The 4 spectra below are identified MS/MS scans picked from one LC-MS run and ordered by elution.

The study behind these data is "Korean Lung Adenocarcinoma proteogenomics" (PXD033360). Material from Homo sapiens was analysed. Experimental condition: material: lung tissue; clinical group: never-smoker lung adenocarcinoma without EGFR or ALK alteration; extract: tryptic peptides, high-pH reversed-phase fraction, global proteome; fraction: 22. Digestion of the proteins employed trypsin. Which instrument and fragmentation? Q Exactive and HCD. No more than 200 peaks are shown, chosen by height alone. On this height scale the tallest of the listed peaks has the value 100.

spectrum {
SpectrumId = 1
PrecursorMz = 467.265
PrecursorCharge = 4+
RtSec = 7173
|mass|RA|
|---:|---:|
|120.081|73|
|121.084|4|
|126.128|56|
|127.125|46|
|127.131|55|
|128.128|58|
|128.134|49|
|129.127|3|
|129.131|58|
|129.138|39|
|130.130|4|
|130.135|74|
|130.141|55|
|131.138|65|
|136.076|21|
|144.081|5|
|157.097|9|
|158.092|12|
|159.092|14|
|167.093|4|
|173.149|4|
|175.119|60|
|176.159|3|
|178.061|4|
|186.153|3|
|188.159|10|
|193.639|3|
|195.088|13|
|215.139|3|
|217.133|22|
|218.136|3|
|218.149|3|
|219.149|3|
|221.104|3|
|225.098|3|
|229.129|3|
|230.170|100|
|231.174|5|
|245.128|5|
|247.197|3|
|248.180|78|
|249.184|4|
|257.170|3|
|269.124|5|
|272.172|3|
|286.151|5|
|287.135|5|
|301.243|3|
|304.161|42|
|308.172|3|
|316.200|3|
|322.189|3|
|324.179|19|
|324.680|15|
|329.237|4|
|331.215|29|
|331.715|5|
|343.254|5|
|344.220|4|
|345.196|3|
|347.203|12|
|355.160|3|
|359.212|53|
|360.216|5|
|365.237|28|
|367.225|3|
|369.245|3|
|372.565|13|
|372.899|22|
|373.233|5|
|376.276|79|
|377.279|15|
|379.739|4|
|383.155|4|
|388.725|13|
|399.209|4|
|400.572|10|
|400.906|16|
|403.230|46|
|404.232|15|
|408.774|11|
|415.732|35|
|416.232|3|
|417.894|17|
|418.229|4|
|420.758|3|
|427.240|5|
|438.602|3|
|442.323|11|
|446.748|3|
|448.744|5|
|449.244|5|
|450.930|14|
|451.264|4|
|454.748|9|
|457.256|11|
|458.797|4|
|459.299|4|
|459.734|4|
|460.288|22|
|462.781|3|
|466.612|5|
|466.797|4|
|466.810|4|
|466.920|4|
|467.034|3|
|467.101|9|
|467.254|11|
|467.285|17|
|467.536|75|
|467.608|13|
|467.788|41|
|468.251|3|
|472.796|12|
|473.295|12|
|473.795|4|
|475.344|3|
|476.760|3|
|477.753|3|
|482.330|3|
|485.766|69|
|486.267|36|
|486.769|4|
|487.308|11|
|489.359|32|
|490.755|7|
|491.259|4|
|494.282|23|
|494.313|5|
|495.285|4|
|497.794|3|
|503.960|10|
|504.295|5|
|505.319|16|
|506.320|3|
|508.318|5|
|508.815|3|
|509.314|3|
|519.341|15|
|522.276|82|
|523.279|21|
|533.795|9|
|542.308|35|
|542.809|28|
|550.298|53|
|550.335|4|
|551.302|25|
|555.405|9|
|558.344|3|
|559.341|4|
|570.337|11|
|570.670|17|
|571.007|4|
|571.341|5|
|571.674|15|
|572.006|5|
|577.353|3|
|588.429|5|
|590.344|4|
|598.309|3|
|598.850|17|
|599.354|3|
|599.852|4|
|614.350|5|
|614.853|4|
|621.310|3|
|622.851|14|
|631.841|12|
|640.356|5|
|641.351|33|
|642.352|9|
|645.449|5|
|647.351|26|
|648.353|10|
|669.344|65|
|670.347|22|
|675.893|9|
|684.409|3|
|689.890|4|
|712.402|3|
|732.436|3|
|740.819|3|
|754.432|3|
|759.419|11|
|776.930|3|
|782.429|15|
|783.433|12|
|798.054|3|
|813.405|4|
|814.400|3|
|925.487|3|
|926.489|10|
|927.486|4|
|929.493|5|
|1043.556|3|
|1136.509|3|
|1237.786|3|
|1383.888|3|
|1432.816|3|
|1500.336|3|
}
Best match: (tmt)-EYFLIGHDREK(tmt) via the M+1 peak 0.99
Matched intensity: 54%
Taxon: Homo sapiens
Measured neutral mass: 1865.031 Da (M+1 peak)
What each peak is:
ion	m/z
y1+	376.28
y2+	505.32
y3++	331.22
y4++	388.73
y5++	457.26
y6++	485.77
y6+++	324.18
y7++	542.31
y8++	598.85
b1+	359.21
b2+	522.28
b3+	669.34
b4+	782.43
y2-H2O+	487.31
y4-NH3+	759.42
y5-NH3++	448.74
y6-H2O++	476.76
y7-NH3++	533.80
y8-NH3++	590.34
a2+	494.28
a3+	641.35
a4+	754.43
int GH-CO	167.09
int GH	195.09
int RE	286.15
int IGH	308.17
imm(F)	120.08
imm(Y)	136.08
intact tag	230.17
tag reporter	126.13
tag reporter	127.13
tag reporter	127.13
tag reporter	128.13
tag reporter	128.13
tag reporter	129.13
tag reporter	129.13
tag reporter	129.14
tag reporter	130.13
tag reporter	130.14
tag reporter	130.14
tag reporter	131.14
imm(F) isotope	121.08
intact tag isotope	231.17
y3++ isotope	331.72
b1+ isotope	360.22
y1+ isotope	377.28
y5-NH3++ isotope	449.24
y6++ isotope	486.27
y6++ 2nd isotope	486.77
a2+ isotope	495.29
y2+ isotope	506.32
b2+ isotope	523.28
y7++ isotope	542.81
y8++ isotope	599.35
y8++ 2nd isotope	599.85
a3+ isotope	642.35
b3+ isotope	670.35
b4+ isotope	783.43

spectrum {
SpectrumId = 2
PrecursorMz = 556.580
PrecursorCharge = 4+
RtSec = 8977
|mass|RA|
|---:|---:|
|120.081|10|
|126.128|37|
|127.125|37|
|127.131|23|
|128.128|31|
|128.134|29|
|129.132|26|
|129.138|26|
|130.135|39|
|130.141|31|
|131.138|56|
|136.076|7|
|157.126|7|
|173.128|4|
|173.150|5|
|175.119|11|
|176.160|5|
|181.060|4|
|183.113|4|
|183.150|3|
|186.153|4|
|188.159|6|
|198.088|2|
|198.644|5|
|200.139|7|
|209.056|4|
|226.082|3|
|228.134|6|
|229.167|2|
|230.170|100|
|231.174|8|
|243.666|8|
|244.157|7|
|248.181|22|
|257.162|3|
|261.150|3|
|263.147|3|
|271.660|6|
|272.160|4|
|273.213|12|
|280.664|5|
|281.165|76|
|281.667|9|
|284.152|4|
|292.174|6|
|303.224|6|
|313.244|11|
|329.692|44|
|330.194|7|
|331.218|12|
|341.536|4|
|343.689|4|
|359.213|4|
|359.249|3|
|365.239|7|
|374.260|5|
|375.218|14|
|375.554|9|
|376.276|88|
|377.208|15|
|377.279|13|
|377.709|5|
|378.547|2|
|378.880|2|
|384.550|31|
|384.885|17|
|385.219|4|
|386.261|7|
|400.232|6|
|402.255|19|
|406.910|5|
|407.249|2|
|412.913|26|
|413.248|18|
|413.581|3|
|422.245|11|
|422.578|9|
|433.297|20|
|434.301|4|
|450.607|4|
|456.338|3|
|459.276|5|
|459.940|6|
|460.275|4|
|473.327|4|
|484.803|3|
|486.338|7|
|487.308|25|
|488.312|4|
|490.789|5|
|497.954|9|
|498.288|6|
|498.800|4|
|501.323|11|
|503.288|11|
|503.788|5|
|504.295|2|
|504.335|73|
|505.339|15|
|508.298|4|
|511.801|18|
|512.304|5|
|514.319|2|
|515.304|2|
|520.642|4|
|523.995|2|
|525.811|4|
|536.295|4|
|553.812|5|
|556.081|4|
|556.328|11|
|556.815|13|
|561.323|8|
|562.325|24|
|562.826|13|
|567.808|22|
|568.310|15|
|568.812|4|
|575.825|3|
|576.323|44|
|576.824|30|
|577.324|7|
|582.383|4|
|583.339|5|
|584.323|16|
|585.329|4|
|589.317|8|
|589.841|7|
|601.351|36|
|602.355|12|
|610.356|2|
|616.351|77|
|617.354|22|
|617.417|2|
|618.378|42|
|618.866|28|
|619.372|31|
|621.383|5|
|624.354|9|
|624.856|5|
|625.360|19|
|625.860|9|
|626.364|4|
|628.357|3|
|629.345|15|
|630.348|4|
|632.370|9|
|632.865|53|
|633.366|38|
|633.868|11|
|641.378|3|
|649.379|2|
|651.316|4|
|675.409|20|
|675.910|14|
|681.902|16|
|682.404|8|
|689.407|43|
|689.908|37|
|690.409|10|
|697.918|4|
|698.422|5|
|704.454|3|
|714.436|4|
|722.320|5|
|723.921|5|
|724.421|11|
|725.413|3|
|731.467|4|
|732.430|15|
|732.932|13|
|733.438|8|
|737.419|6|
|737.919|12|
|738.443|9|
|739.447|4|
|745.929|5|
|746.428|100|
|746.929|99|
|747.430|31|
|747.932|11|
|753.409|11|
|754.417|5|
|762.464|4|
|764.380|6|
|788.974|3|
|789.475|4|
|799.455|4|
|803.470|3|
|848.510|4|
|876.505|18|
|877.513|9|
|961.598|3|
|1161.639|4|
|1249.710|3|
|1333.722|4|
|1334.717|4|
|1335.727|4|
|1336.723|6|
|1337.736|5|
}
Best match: (tmt)-TAVDHIREILNINQK(tmt) via the M+1 peak 0.99
Matched intensity: 64%
Taxon: Homo sapiens
Measured neutral mass: 2222.291 Da (M+1 peak)
What each peak is:
ion	m/z
y1+	376.28
y2+	504.34
y3+	618.38
y4+	731.47
b1+	331.22
b2+	402.26
b3+	501.32
b4+	616.35
b5+	753.41
b5++	377.21
b7++	511.80
b7+++	341.54
b8++	576.32
b8+++	384.55
b9++	632.87
b9+++	422.25
b10++	689.41
b10+++	459.94
b11++	746.43
b11+++	497.95
y1-NH3+	359.25
y2-NH3+	487.31
y2-NH3++	244.16
y3-NH3+	601.35
y4-NH3+	714.44
b7-NH3++	503.29
b8-NH3++	567.81
b9-NH3++	624.35
b11-H2O++	737.42
b11-NH3++	737.92
a1+	303.22
a2+	374.26
a3+	473.33
a5+	725.41
prec++++	556.33
int LN-CO	200.14
int LN	228.13
int HIR	407.25
int HIRE	536.30
intact tag	230.17
tag reporter	126.13
tag reporter	127.13
tag reporter	127.13
tag reporter	128.13
tag reporter	128.13
tag reporter	129.13
tag reporter	129.14
tag reporter	130.14
tag reporter	130.14
tag reporter	131.14
intact tag isotope	231.17
y1+ isotope	377.28
b5++ isotope	377.71
b8+++ isotope	384.89
b8+++ 2nd isotope	385.22
b9+++ isotope	422.58
b10+++ isotope	460.28
y2-NH3+ isotope	488.31
b11+++ isotope	498.29
b7-NH3++ isotope	503.79
b7-NH3++ 2nd isotope	504.30
y2+ isotope	505.34
b7++ isotope	512.30
b8-NH3++ isotope	568.31
b8-NH3++ 2nd isotope	568.81
b8++ isotope	576.82
b8++ 2nd isotope	577.32
y3-NH3+ isotope	602.36
b4+ isotope	617.35
b9-NH3++ isotope	624.86
b9++ isotope	633.37
b9++ 2nd isotope	633.87
b10++ isotope	689.91
b10++ 2nd isotope	690.41
b11++ isotope	746.93
b11++ 2nd isotope	747.43
b11++ 3rd isotope	747.93
b5+ isotope	754.42

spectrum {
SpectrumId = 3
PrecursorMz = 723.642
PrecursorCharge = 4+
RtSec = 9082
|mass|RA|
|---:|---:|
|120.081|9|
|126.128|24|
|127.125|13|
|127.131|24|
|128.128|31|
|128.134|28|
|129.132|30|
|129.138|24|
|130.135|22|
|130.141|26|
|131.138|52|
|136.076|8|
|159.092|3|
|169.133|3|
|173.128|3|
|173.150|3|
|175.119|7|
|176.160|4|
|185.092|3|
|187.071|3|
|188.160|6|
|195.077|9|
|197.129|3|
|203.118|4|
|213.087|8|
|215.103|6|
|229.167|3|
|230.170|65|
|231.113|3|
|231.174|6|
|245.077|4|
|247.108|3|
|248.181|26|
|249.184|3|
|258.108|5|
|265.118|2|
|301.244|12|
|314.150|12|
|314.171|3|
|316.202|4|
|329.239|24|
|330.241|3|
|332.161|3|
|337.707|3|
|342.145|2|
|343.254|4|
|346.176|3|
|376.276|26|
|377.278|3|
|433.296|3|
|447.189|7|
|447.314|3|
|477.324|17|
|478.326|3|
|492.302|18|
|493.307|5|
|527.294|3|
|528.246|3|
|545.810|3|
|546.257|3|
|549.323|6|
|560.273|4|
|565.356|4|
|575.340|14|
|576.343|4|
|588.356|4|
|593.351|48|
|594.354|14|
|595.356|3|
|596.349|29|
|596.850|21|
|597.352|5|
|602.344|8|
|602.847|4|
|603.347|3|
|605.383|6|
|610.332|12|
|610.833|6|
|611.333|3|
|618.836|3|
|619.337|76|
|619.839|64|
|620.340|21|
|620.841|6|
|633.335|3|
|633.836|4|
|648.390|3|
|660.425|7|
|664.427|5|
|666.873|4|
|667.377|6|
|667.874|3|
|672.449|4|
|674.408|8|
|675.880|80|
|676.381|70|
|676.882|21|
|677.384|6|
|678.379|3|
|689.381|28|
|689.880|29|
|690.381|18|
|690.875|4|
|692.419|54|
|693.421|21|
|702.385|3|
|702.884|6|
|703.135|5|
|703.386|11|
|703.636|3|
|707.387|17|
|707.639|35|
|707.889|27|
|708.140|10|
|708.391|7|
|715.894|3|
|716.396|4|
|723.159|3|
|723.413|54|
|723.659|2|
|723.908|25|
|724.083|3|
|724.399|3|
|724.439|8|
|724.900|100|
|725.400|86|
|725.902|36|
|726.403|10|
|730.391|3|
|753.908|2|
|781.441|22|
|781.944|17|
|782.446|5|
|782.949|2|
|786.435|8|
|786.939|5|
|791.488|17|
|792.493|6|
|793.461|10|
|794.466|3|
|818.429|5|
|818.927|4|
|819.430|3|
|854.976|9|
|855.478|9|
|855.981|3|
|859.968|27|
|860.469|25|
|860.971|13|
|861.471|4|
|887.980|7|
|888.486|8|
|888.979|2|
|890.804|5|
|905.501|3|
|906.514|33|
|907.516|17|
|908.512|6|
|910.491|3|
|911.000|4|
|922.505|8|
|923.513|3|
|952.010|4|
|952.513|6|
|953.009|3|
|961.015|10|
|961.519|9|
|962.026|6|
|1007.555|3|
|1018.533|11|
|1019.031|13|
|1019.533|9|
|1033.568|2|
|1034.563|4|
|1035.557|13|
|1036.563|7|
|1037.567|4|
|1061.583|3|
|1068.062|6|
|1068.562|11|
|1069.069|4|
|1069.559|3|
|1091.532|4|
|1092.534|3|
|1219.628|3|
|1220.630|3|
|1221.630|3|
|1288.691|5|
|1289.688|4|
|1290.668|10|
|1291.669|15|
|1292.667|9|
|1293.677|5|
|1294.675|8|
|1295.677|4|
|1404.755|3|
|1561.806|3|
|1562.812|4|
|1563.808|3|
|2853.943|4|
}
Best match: (tmt)-VYTVVDEM(ox)FLAGEIRETSQTK(tmt) via the M+1 peak 0.90
Matched intensity: 50%
Taxon: Homo sapiens
Measured neutral mass: 2890.539 Da (M+1 peak)
What each peak is:
ion	m/z
y1+	376.28
y2+	477.32
y3+	605.38
y5+	793.46
y6+	922.51
y8++	596.35
y10++	689.38
y12++	781.44
y13++	854.98
y14+++	619.34
b1+	329.24
b2+	492.30
b3+	593.35
b4+	692.42
b5+	791.49
b6+	906.51
b7+	1035.56
y3-NH3+	588.36
y4-H2O++	337.71
y7-NH3+	1061.58
y11-H2O++	715.89
b3-H2O+	575.34
b4-H2O+	674.41
a1+	301.24
a3+	565.36
a4+	664.43
prec-CH4SO++++	707.39
int GE	187.07
int VD	215.10
int DE	245.08
int YT-H2O	247.11
int AGE	258.11
int YT	265.12
int VVD	314.17
imm(F)	120.08
imm(Y)	136.08
intact tag	230.17
tag reporter	126.13
tag reporter	127.13
tag reporter	127.13
tag reporter	128.13
tag reporter	128.13
tag reporter	129.13
tag reporter	129.14
tag reporter	130.14
tag reporter	130.14
tag reporter	131.14
intact tag isotope	231.17
b1+ isotope	330.24
y1+ isotope	377.28
y2+ isotope	478.33
b2+ isotope	493.31
b3-H2O+ isotope	576.34
b3+ isotope	594.35
b3+ 2nd isotope	595.36
y8++ isotope	596.85
y8++ 2nd isotope	597.35
y10++ isotope	689.88
y10++ 2nd isotope	690.38
b4+ isotope	693.42
prec-CH4SO++++ isotope	707.64
prec-CH4SO++++ 2nd isotope	707.89
prec-CH4SO++++ 3rd isotope	708.14
y11-H2O++ isotope	716.40
y12++ isotope	781.94
y12++ 2nd isotope	782.45
y12++ 3rd isotope	782.95
b5+ isotope	792.49
y5+ isotope	794.47
y13++ isotope	855.48
y13++ 2nd isotope	855.98
b6+ isotope	907.52
b6+ 2nd isotope	908.51
y6+ isotope	923.51
b7+ isotope	1036.56
b7+ 2nd isotope	1037.57

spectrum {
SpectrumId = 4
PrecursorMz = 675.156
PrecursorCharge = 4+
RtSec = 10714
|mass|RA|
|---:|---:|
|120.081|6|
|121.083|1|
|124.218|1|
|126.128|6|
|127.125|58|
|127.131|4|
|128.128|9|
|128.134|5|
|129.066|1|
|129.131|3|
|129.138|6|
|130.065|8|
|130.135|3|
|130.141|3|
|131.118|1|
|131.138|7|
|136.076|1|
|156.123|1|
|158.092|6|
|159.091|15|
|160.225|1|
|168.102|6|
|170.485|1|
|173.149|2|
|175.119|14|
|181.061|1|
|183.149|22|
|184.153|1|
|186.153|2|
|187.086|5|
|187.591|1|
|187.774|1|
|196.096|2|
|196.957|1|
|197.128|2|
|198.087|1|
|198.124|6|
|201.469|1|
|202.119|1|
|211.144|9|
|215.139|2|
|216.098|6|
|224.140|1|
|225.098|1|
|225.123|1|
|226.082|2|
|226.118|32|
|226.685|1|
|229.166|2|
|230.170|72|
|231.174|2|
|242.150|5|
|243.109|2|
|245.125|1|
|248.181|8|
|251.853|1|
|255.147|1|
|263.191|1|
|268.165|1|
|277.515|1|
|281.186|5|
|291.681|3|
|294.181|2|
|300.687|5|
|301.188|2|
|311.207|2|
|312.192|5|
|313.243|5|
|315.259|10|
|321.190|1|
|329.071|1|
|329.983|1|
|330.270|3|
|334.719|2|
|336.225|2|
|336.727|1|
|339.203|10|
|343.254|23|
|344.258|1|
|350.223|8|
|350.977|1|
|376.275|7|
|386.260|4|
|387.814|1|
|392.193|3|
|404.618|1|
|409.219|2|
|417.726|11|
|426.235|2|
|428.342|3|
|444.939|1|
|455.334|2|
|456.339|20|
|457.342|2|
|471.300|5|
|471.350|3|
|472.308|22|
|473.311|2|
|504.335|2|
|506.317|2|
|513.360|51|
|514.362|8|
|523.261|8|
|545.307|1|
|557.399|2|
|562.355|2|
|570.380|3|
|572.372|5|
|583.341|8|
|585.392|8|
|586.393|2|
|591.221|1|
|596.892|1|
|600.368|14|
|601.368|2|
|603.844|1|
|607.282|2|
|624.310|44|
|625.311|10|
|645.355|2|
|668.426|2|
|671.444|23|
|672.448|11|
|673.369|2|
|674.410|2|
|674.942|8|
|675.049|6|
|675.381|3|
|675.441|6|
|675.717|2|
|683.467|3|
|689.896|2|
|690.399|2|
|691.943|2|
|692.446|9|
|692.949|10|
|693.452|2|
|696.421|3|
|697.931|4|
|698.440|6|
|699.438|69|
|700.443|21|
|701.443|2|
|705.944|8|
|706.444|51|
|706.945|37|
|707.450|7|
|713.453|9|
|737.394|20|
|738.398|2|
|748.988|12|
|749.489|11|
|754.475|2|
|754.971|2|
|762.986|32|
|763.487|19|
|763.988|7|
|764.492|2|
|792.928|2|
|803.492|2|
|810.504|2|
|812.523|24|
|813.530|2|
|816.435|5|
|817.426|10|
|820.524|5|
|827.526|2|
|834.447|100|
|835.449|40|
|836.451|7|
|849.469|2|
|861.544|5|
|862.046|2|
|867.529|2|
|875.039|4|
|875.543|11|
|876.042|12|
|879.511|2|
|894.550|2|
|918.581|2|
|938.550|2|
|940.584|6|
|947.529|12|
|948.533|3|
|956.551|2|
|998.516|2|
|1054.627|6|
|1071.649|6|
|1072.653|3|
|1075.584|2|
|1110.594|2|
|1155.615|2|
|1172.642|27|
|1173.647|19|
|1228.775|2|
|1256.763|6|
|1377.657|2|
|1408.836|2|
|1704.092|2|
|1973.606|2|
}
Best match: (tmt)-LLGWIQNK(tmt)LPQLPITNFSR via the M+1 peak 0.99
Matched intensity: 79%
Taxon: Homo sapiens
Measured neutral mass: 2696.595 Da (M+1 peak)
What each peak is:
ion	m/z
y1+	175.12
y3+	409.22
y4+	523.26
y5+	624.31
y6+	737.39
y7+	834.45
y7++	417.73
y8+	947.53
y9+	1075.58
y10+	1172.64
b1+	343.25
b2+	456.34
b3+	513.36
b4+	699.44
b5+	812.52
b6+	940.58
b7+	1054.63
b8++	706.44
b9++	762.99
b11++	875.54
y1-NH3+	158.09
y2-NH3+	245.13
y3-NH3+	392.19
y5-NH3+	607.28
y7-H2O+	816.44
y7-NH3+	817.43
y10-NH3+	1155.62
b8-NH3++	697.93
b9-NH3++	754.48
a1+	315.26
a2+	428.34
a4+	671.44
int LP-CO	183.15
int IT-H2O	197.13
int TN-H2O	198.09
int PQ-CO	198.12
int LP	211.14
int IT	215.14
int TN	216.10
int PQ	226.12
int IQ	242.15
int QN	243.11
int PIT-H2O	294.18
int PIT	312.19
int LPQ	339.20
int PITN	426.24
int K(tmt)L	471.35
int NK(tmt)	472.31
int NK(tmt)L	585.39
int QNK(tmt)	600.37
int IQNK(tmt)	713.45
imm(F)	120.08
imm(W)	159.09
intact tag	230.17
tag reporter	126.13
tag reporter	127.13
tag reporter	127.13
tag reporter	128.13
tag reporter	128.13
tag reporter	129.13
tag reporter	129.14
tag reporter	130.14
tag reporter	130.14
tag reporter	131.14
imm(F) isotope	121.08
int LP-CO isotope	184.15
intact tag isotope	231.17
b1+ isotope	344.26
b2+ isotope	457.34
int NK(tmt) isotope	473.31
b3+ isotope	514.36
int NK(tmt)L isotope	586.39
int QNK(tmt) isotope	601.37
y5+ isotope	625.31
a4+ isotope	672.45
b4+ isotope	700.44
b4+ 2nd isotope	701.44
b8++ isotope	706.95
b8++ 2nd isotope	707.45
y6+ isotope	738.40
b9-NH3++ isotope	754.97
b9++ isotope	763.49
b9++ 2nd isotope	763.99
b9++ 3rd isotope	764.49
b5+ isotope	813.53
y7+ isotope	835.45
y7+ 2nd isotope	836.45
b11++ isotope	876.04
y8+ isotope	948.53
y10+ isotope	1173.65